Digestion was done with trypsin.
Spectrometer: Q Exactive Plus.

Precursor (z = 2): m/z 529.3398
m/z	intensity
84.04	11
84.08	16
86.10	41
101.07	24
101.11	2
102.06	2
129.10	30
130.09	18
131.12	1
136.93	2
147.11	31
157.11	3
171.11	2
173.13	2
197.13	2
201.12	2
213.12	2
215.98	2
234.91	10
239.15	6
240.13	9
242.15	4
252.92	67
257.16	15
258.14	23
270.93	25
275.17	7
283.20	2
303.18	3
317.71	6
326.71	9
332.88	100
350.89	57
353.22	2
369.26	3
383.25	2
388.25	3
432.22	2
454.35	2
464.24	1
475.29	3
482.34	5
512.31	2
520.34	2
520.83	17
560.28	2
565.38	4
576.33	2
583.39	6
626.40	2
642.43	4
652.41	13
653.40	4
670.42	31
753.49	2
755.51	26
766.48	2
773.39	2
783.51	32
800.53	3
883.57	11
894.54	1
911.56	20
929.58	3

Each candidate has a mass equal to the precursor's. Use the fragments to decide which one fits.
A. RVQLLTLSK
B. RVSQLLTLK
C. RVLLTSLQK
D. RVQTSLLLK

Answer: C, RVLLTSLQK. Compare the matched b and y ions: 2 for A, 2 for B, 11 for C and 2 for D.

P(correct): 0.99
Assigned peaks: y1 at 147.11 | y2 at 275.17 | y3 at 388.25 | y4 at 475.29 | y5 at 576.33 | b3 at 369.26 | b4 at 482.34 | b5 at 583.39 | b6 at 670.42 | b7 at 783.51 | b8 at 911.56 | y1-H2O at 129.10 | y1-NH3 at 130.09 | y2-H2O at 257.16 | y2-NH3 at 258.14 | b2-NH3 at 239.15 | b5-H2O at 565.38 | b5-H2O++ at 283.20 | b6-H2O at 652.41 | b6-H2O++ at 326.71 | b7-NH3 at 766.48 | b7-H2O++ at 383.25 | b8-NH3 at 894.54 | a4 at 454.35 | a6 at 642.43 | a7 at 755.51 | a8 at 883.57 | parent-H2O++ at 520.34 | parent-NH3++ at 520.83 | Q-NH3 immonium at 84.04 | K-NH3 immonium at 84.08 | L/I immonium at 86.10 | Q immonium at 101.07 | K immonium at 101.11